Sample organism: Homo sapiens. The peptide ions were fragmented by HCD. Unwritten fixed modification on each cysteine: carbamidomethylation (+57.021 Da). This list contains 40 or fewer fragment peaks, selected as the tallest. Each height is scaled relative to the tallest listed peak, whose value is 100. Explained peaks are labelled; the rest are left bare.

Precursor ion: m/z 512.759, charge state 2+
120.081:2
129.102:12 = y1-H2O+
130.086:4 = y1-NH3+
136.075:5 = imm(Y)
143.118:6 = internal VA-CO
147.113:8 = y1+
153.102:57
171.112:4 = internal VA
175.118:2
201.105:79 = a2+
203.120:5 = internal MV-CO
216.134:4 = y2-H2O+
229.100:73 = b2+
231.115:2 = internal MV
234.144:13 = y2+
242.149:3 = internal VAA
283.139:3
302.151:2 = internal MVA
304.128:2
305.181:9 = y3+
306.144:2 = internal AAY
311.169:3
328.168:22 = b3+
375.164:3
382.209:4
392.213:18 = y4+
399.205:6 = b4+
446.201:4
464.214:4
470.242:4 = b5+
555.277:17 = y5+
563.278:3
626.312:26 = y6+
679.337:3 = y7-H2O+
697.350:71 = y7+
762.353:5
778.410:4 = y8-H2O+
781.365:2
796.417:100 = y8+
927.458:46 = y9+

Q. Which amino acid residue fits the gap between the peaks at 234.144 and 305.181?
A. It works out to 71.037, which fits alanine (A) (residue mass 71.037).

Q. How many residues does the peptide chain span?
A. 10 residues long.

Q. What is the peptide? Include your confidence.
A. PMVAAYSASK
Confidence in the match: confident
Competing matches: nothing close

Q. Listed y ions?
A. y1, y2, y3, y4, y5, y6, y7, y8 and y9.

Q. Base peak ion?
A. m/z 796.417 is identified as y8+, representing the last 8 residues (VAAYSASK), charge 1+.